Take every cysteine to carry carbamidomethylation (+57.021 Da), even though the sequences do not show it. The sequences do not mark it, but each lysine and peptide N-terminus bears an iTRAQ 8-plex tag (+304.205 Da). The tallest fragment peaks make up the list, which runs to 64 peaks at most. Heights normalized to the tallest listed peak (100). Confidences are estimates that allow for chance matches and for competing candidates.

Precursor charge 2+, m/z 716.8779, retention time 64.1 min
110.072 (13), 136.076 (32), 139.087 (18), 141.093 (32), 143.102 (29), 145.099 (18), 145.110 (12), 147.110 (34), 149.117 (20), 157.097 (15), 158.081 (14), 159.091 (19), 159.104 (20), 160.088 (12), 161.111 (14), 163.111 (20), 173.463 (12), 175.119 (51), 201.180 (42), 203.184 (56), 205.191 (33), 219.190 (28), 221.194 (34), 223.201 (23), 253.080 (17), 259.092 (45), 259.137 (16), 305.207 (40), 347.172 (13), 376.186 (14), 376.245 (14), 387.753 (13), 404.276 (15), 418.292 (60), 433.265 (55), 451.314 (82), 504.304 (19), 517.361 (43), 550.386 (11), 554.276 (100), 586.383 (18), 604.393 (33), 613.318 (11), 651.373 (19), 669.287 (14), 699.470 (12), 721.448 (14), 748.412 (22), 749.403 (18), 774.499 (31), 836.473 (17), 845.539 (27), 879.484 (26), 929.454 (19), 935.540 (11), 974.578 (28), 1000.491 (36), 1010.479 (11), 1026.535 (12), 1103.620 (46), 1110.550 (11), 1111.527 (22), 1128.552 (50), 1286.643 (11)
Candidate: QAFIDFMTR (98%)
Monoisotopic mass: 1431.7487 Da | Precursor error: -5.2 ppm | Intensity explained: 21% | Observed mass: 1431.741 Da | Cleavage: one end was not made by the enzyme
Ions assigned:
ion	m/z
y1	175.119
y2-NH3	259.137
int(FID)	376.186
b1	433.265
b2	504.304
y4	554.276
b3	651.373
b5	879.484
y7	929.454
y8	1000.491

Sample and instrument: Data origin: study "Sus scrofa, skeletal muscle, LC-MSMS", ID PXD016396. Sampled organism(s): Sus scrofa domesticus. Enzyme: trypsin. Spectra were acquired by HCD fragmentation; the instrument was Orbitrap Fusion.